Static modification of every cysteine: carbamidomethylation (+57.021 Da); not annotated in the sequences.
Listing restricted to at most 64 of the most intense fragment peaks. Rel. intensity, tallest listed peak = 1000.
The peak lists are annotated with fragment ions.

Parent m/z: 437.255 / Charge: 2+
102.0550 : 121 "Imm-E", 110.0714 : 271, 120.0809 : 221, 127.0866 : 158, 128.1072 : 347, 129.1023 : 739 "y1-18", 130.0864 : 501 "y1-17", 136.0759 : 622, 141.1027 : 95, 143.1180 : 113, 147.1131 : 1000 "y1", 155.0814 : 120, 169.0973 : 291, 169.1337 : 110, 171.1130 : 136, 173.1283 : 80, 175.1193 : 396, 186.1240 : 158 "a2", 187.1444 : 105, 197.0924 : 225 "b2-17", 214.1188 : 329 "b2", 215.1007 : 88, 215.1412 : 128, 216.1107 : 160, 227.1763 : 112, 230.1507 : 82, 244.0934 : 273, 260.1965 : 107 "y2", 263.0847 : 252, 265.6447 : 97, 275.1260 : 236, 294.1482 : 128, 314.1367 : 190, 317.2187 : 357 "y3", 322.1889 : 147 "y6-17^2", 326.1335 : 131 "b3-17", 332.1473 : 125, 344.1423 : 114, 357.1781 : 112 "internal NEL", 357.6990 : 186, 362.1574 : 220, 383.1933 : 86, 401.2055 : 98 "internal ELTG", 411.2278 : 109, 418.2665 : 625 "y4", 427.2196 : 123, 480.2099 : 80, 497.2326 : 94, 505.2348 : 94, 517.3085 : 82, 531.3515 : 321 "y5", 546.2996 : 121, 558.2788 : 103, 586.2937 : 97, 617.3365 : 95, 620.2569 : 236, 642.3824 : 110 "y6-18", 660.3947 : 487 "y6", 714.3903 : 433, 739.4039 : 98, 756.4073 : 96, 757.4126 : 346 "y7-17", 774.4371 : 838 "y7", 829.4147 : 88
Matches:
- VNELTGIK (almost certain, 99%)
PTMs: none
Chemical formula: C38H68N10O13
Calculated monoisotopic mass: 872.4967 Da
Matched intensity: 47%
Bond coverage: 7 of 7
Source protein: 26S proteasome regulatory subunit 7 (101744256, A0A8R1WIX3)
Protein's organism: Bombyx mori
Neutral mass: 872.495 Da
Residues whose order the peaks leave open: none

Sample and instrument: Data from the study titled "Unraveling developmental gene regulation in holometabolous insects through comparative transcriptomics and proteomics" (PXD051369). Origin (species): Bombyx mori. Sample details: material: whole animal; time: egg, freshly laid (white); stage: egg. The protein sample was treated with trypsin for digestion. The mass spectrometer used was Orbitrap Exploris 480, with HCD as the fragmentation method.